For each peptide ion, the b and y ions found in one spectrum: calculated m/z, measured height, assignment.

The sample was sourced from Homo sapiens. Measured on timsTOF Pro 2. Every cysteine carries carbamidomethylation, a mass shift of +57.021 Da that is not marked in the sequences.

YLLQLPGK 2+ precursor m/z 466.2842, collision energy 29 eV
301.187;88 (y3)
414.271;100 (y4)
518.297;39 (b4)
542.330;34 (y5)
631.381;46 (b5)
655.414;71 (y6)
768.498;81 (y7)

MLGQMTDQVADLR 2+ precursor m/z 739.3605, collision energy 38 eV
245.132;37 (b2)
302.153;53 (b3)
403.230;68 (y3)
430.212;36 (b4)
474.267;61 (y4)
561.252;60 (b5)
573.336;61 (y5)
701.394;46 (y6)
777.327;33 (b7)
816.421;73 (y7)
905.386;20 (b8)
917.469;100 (y8)
1048.509;66 (y9)
1176.568;56 (y10)
1190.518;43 (b11)
1233.589;50 (y11)

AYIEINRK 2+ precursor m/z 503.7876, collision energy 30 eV
235.108;39 (b2)
303.214;30 (y2)
417.257;31 (y3)
477.234;23 (b4)
530.341;79 (y4)
704.361;49 (b6)
772.468;100 (y6)
860.462;11 (b7)
935.531;16 (y7)

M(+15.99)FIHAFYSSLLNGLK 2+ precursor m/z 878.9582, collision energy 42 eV
545.254;42 (b4)
616.291;100 (b5)
831.493;85 (y8)
1141.625;89 (y10)
1212.662;37 (y11)

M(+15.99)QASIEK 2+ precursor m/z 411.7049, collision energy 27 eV
276.101;81 (b2)
276.155;33 (y2)
347.138;74 (b3)
389.239;55 (y3)
434.170;71 (b4)
476.271;100 (y4)
547.309;72 (y5)
675.367;49 (y6)
676.297;30 (b6)

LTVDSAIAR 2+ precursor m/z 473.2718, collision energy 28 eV
359.240;41 (y3)
430.277;47 (y4)
517.309;45 (y5)
587.304;39 (b6)
632.336;100 (y6)
700.388;39 (b7)
731.405;54 (y7)
832.452;21 (y8)

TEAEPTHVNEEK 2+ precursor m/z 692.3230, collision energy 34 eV
231.098;100 (b2)
431.177;69 (b4)
519.241;68 (y4)
618.309;83 (y5)
755.368;57 (y6)
856.416;38 (y7)
953.469;77 (y8)
1082.511;60 (y9)
1153.548;61 (y10)
1237.533;68 (b11)